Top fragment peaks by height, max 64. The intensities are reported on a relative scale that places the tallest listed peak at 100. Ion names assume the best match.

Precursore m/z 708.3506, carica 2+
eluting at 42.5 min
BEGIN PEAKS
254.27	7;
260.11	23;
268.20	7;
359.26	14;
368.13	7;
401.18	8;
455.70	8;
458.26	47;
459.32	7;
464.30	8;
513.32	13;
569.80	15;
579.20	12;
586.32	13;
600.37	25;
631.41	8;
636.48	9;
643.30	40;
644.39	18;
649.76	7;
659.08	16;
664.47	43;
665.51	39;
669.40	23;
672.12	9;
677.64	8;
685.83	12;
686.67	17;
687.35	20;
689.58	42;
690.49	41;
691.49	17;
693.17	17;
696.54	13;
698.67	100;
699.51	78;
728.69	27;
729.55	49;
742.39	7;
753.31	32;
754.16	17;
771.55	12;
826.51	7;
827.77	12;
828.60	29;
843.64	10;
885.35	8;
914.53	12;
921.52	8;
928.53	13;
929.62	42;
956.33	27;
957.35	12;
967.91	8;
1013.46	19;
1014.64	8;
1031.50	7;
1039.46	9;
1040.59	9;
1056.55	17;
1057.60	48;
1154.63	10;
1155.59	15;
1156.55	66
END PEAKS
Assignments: 1156.55 = y11, 729.55 = y7, 1057.60 = y10, 929.62 = y9, 828.60 = y8, 600.37 = y6, 669.40 = b6-H2O, 260.11 = b2, 687.35 = b6, 1013.46 = b10-H2O, 659.08 = y12 2+, 359.26 = b3, 513.32 = y5, 579.20 = y11 2+, 1040.59 = y10-NH3, 1014.64 = b10-H2O isotope, 885.35 = b8-H2O, 1031.50 = b10, 368.13 = y3-NH3, 254.27 = y2
Best candidate: VC(cam)VQTVESGAMTK(+6)
Assignment confidence: secure
Alternative assignments: none in contention
Modifications: carbamidomethylation on C2 and a heavy SILAC label on K13
Elemental formula: C51[13C]6H100N16O21S2
Matched intensity: 33%
Backbone bonds with an ion: 10 of 12
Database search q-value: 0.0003
Precursor neutral mass: 1414.687 Da
Order not fixed by the main ion series: G9-A10, T12-K13

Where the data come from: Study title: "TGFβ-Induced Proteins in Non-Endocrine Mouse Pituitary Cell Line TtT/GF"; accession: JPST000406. The sample originates from Mus musculus. TtT/GF cells SILAC-labelled (light Arg/Lys vs 13C6 Arg/Lys); vehicle (light) mixed with TGFβ or SB431542 (heavy) samples; proteins fractionated into about 24 fractions; LC-MS/MS on LTQ Orbitrap. Recorded for this sample: strain: TtT/GF; material: cultured cells; silac mix: vehicle (light) and TGFβ (heavy); fraction: fraction 11. Protein digestion was performed with trypsin. MS/MS acquired on LTQ Orbitrap. Expect fragment mass errors of up to 0.5 m/z.